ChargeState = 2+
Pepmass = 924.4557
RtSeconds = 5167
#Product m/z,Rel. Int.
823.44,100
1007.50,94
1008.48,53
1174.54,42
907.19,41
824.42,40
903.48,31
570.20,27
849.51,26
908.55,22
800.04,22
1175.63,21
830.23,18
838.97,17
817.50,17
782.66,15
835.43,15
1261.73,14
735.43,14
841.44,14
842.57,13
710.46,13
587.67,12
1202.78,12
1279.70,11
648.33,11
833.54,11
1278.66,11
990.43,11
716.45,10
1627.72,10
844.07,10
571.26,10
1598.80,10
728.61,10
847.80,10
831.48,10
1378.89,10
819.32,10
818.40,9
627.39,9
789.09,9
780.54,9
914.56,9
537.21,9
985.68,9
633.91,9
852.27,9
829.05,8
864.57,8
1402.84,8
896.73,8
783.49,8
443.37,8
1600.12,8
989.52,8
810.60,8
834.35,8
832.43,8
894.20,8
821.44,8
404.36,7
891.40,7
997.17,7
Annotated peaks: {"404.36": "y4", "443.37": "a4", "570.20": "b5", "571.26": "b5 M+1", "627.39": "b6", "648.33": "y6", "710.46": "b7-18", "735.43": "y7", "789.09": "y16(2+)", "823.44": "b8-18", "824.42": "b8-18 M+1", "841.44": "b8", "849.51": "y8", "903.48": "y9-17", "989.52": "y10-18", "990.43": "y10-17", "1007.50": "y10", "1008.48": "y10 M+1", "1278.66": "y13", "1627.72": "b16-17"}
Assignment: (carb)-EVAQVGTISANSDESIGK (confidence 0.85)
Molecular formula: C75H126N22O32
Theoretical neutral mass: 1846.8909 Da
Error: +3.2 ppm
Share of listed intensity explained: 48%
Cleavages seen: 8 of 17
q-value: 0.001
Organism: Acidithiobacillus caldus
Neutral mass: 1846.897 Da
Residues whose order the peaks leave open: E1-V2, A3-V5, T7-I8, S9-A10, D13-E14, S15-K18

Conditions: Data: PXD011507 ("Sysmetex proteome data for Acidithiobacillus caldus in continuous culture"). Material from Acidithiobacillus caldus was analysed. Digested with trypsin. Data were collected with CID fragmentation on LTQ Orbitrap Elite. Fragment tolerance: 0.5 m/z.